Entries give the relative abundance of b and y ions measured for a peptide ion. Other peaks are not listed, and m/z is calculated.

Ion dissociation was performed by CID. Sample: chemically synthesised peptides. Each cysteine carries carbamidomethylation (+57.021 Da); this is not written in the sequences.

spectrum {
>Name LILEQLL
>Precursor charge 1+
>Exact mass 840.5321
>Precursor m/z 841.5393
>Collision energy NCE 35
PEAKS
(340.2595) 300 (b(3))
(373.2445) 300 (y(3))
(469.3021) 500 (b(4))
(502.2871) 300 (y(4))
(597.3607) 3501 (b(5))
(615.3712) 900 (y(5))
(710.4447) 10000 (b(6))
(728.4553) 100 (y(6))
}

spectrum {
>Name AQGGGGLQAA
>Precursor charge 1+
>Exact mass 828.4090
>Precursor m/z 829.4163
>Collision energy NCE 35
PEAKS
(289.1506) 200 (y(3))
(314.1459) 300 (b(4))
(428.1888) 400 (b(6))
(459.2562) 200 (y(5))
(516.2776) 300 (y(6))
(541.2729) 3601 (b(7))
(573.2991) 800 (y(7))
(630.3206) 5200 (y(8))
(669.3315) 5400 (b(8))
(740.3686) 10000 (b(9))
}

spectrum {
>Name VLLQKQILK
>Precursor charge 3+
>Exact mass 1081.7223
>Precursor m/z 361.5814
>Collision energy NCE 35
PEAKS
(147.1128) 100 (y(1))
(213.1598) 1200 (b(2))
(355.7316) 400 (b(6)(2+))
(373.2809) 100 (y(3))
(379.2502) 200 (y(6)(2+))
(435.7922) 10000 (y(7)(2+))
(492.3342) 3000 (y(8)(2+))
}

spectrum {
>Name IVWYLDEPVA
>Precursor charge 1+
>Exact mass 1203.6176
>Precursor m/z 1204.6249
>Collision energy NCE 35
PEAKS
(562.3024) 600 (b(4))
(643.3297) 400 (y(6))
(675.3865) 900 (b(5))
(790.4134) 800 (b(6))
(806.3931) 2300 (y(7))
(919.4560) 10000 (b(7))
(992.4724) 600 (y(8))
(1016.5088) 500 (b(8))
(1115.5771) 3201 (b(9))
}

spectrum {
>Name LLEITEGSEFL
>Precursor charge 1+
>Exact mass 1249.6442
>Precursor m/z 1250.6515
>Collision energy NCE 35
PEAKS
(356.2180) 300 (b(3))
(469.3021) 300 (b(4))
(552.2664) 300 (y(5))
(570.3497) 400 (b(5))
(681.3090) 2400 (y(6))
(699.3923) 1100 (b(6))
(756.4138) 1200 (b(7))
(782.3567) 2200 (y(7))
(843.4458) 1600 (b(8))
(895.4407) 600 (y(8))
(972.4884) 5498 (b(9))
(1024.4833) 400 (y(9))
(1119.5569) 10000 (b(10))
}

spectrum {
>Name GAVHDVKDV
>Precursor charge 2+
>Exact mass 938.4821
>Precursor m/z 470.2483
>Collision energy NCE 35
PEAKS
(183.1002) 700 (b(4)(2+))
(228.1343) 800 (b(3))
(233.1132) 2200 (y(2))
(354.1954) 700 (b(7)(2+))
(356.6848) 10000 (y(6)(2+))
(361.2082) 1400 (y(3))
(365.1932) 2000 (b(4))
(406.2191) 5400 (y(7)(2+))
(411.7089) 7700 (b(8)(2+))
(441.7376) 600 (y(8)(2+))
(460.2766) 2800 (y(4))
(480.2201) 3601 (b(5))
(575.3035) 3401 (y(5))
(579.2885) 4299 (b(6))
(707.3835) 2200 (b(7))
(712.3624) 3601 (y(6))
(811.4308) 300 (y(7))
(822.4105) 400 (b(8))
}